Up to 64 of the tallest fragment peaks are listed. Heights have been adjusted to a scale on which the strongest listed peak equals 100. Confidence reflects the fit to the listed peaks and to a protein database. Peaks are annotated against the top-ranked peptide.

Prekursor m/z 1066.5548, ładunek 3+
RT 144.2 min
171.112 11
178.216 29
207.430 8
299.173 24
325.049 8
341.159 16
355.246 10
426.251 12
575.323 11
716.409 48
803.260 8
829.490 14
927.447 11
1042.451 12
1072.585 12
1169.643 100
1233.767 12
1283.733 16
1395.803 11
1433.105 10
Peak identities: y(10) 1169.643, y(6) 716.409, b(3) 299.173, int(PGW) 341.159, y(7) 829.490, y(9) 1072.585, b(2) 171.112, y(12) 1395.803, b(5) 575.323
Putative peptide: VAQLYADLDGGFSHAAWLLPGWLPLPSFR
Confidence: strong, 90%
Modifications: none
Chemical formula: C154H221N37O38
Monoisotopic mass: 3196.6498 Da
Bonds covered: 8 of 28
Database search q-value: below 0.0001
Taxon: Homo sapiens

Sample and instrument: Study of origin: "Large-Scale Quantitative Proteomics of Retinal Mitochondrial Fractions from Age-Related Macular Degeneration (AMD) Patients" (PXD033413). Sample: Homo sapiens. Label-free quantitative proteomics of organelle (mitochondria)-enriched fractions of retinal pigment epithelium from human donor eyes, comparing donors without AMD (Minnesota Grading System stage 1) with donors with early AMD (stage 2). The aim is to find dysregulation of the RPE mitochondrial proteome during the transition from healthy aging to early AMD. Recorded for this sample: material: retinal pigment epithelium, organelle-enriched fraction; clinical group: early AMD (Minnesota Grading System stage 2). Proteolytic enzyme: trypsin. For these measurements the instrument was Orbitrap Fusion Lumos.